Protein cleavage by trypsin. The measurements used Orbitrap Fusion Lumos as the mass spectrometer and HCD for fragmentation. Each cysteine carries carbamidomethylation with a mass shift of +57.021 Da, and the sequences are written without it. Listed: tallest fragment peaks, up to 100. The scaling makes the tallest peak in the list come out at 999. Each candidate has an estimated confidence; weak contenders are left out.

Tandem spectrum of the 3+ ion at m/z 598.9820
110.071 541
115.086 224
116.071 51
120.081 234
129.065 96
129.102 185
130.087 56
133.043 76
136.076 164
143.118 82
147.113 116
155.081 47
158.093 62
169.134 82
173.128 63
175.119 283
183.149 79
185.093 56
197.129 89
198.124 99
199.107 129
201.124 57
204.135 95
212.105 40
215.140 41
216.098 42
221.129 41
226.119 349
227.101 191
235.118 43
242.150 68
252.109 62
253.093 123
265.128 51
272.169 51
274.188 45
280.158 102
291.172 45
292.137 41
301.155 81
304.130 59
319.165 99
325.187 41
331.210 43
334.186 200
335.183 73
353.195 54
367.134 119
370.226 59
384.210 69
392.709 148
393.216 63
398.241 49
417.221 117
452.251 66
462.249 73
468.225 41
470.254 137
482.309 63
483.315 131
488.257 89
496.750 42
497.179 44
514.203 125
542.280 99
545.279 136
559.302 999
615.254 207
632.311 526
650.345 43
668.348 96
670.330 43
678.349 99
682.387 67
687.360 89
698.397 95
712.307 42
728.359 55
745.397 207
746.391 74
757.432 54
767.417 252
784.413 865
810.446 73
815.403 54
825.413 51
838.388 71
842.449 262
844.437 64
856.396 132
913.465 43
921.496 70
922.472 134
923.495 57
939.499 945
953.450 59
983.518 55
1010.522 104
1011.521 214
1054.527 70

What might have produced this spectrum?
  PVHPGPLSPEPQPMGVR | confident, 99%

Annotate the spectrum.
175.119  y1
274.188  y2
331.210  y3
462.249  y4
559.302  y5
280.158  y5++
687.360  y6
784.413  y7
392.709  y7++
913.465  y8
1010.522  y9
197.129  b2
334.186  b3
488.257  b5
698.397  b7
393.216  b8++
1011.521  b10
158.093  y1-NH3
542.280  y5-NH3
670.330  y6-NH3
496.750  y9-H2O++
470.254  b5-H2O
767.417  b8-H2O
384.210  b8-H2O++
169.134  a2
452.251  PGPLS internal
110.071  imm H